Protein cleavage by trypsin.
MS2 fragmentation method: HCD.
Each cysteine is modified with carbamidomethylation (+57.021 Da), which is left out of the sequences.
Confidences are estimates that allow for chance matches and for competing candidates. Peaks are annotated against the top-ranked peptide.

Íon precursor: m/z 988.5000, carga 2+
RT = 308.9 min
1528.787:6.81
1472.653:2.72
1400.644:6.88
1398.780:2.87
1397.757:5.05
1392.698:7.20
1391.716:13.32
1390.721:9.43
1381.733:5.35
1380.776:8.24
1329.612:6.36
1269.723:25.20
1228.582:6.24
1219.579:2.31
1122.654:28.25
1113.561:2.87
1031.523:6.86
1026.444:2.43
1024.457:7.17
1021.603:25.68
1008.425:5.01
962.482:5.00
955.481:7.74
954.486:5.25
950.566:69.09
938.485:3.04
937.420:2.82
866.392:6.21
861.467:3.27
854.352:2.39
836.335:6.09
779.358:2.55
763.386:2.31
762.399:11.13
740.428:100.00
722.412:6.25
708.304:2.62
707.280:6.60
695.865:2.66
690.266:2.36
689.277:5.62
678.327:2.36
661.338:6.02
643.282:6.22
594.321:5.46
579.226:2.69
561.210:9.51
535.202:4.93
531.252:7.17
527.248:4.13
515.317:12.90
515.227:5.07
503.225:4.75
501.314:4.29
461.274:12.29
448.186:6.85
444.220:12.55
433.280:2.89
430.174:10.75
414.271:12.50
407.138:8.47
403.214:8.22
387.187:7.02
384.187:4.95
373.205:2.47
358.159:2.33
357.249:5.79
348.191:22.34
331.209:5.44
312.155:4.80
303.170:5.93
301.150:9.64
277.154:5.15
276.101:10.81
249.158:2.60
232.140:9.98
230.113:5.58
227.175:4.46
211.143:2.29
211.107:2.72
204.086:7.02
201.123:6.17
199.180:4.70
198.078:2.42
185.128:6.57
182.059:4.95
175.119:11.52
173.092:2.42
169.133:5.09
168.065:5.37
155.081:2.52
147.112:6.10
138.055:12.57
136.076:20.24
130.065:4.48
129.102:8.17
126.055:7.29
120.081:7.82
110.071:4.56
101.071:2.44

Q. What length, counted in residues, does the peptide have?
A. 20 residues in total.

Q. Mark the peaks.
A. 740.43 [y8], 950.57 [y10], 1122.65 [y12], 1021.60 [y11], 1269.72 [y13], 515.32 [y5], 414.27 [y4], 276.10 [internal GAM(+15.99)], 430.17 [b5-H2O], 301.15 [b4], 561.21 [b6-H2O], 407.14 [internal M(+15.99)MQ], 129.10 [y1-H2O], 120.08 [imm F], 448.19 [b5], 707.28 [b7], 722.41 [y8-H2O], 643.28 [b7-CH4SO], 147.11 [y1], 836.34 [b8-H2O], 357.25 [y3], 689.28 [b7-H2O], 230.11 [b3], 515.23 [b6-CH4SO], 1008.43 [b10-H2O], 384.19 [b5-CH4SO], 579.23 [b6], 155.08 [b2-H2O], 101.07 [imm Q], 1026.44 [b10], 173.09 [b2], 854.35 [b8], 211.14 [internal PI]

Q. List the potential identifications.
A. TAGAM(+15.99)MQFTAPIPGATGPIK
P(correct): 98%

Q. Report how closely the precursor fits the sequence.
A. theoretical_mz=988.5026; error=-2.7 ppm.

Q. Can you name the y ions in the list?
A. y1, y3, y4, y5, y8, y10, y11, y12 and y13.

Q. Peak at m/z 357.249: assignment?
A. The signal at m/z 357.249 is annotated y3: the last 3 residues (PIK), charge 1+.